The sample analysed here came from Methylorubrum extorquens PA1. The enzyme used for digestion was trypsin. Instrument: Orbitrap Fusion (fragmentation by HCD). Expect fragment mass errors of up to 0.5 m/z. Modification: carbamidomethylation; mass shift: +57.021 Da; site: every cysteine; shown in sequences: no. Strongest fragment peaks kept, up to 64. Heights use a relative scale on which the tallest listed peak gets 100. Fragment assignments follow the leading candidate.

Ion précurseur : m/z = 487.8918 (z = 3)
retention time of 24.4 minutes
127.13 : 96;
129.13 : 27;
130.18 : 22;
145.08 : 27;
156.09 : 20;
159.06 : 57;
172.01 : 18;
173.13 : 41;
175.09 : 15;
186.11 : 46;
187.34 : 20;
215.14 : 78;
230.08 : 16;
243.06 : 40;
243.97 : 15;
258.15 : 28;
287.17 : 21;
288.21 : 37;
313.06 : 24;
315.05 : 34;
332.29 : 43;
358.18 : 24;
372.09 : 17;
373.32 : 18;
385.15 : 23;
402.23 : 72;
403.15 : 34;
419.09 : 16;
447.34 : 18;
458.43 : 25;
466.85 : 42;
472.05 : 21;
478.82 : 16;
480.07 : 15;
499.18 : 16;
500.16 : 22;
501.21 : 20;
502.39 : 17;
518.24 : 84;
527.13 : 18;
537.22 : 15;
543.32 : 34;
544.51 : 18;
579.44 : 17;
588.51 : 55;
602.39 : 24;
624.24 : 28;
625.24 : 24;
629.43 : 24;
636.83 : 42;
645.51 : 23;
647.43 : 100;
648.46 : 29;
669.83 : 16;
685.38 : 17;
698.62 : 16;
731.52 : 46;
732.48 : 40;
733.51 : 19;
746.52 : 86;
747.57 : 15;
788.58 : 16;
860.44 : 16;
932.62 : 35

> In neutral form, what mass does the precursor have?
Multiplying (m/z − 1.00728) by 3 gives a neutral mass of 1460.654 Da.

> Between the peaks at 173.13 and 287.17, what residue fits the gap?
The step is 114.04; asparagine (N) has residue mass 114.04 and matches it.

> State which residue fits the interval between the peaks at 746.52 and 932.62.
The step is 186.10; tryptophan (W) has residue mass 186.08 and matches it.

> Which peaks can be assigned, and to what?
129.13 -> y1-H2O, 145.08 -> a2, 159.06 -> immonium W, 173.13 -> b2, 287.17 -> b3, 332.29 -> y3, 447.34 -> y4, 466.85 -> y8²⁺, 518.24 -> y5, 588.51 -> y11²⁺, 629.43 -> y6-H2O, 645.51 -> y12²⁺, 647.43 -> y6, 648.46 -> y6 iso1, 746.52 -> y7, 747.57 -> y7 iso1, 932.62 -> y8

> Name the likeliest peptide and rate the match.
- GDNGDAWVEADGKK - almost certain

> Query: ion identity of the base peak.
mz=647.43; ion=y6; description=the last 6 residues (EADGKK), charge 1+